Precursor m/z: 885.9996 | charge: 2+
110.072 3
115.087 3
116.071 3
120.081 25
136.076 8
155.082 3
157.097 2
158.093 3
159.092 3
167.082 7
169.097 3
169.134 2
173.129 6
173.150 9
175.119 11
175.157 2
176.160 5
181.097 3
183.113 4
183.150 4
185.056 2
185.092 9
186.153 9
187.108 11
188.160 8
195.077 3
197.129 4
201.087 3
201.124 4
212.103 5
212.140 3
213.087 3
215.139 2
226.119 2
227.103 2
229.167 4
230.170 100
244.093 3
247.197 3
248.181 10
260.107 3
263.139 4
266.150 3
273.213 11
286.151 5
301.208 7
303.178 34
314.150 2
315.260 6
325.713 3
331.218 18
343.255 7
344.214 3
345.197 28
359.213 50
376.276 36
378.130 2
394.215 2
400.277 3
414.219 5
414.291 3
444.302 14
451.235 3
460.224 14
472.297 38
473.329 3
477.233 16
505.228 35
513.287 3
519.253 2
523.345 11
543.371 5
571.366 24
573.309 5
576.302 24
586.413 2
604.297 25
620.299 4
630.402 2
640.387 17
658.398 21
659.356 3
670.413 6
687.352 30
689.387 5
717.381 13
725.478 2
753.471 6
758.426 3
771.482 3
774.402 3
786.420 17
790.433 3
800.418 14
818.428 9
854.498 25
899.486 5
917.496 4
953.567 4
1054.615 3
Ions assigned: 376.276 is y1 +K(tmt); 523.345 is y2 +F; 670.413 is y3 +F; 854.498 is y5 +PS; 953.567 is y6 +V; 1054.615 is y7 +T; 345.197 is b1 +(tmt)-D; 505.228 is b2 +C(cam); 604.297 is b3 +V; 717.381 is b4 +I; 818.428 is b5 +T; 917.496 is b6 +V; 800.418 is b5-18; 899.486 is b6-18; 477.233 is a2; 576.302 is a3; 689.387 is a4; 790.433 is a5; 120.081 is Imm-F; 230.170 is whole tag
Leading candidate: (tmt)-DC(cam)VITVPSFFK(tmt)
Match confidence: 0.99
PTMs: a TMT 6/10/11-plex tag on the N-terminus, carbamidomethylation on C2 and a TMT 6/10/11-plex tag on K11; Theoretical neutral mass: 1769.9792 Da; Mass error: +3.1 ppm; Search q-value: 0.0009; Precursor neutral mass: 1769.985 Da; Order not shown by the fragments: P7-S8

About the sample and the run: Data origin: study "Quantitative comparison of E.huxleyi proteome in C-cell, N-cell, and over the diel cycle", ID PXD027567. Species: Emiliania huxleyi. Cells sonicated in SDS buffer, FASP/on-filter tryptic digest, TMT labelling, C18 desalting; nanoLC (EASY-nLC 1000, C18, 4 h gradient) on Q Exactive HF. Proteolysis: trypsin. Measured on Q Exactive HF (HCD).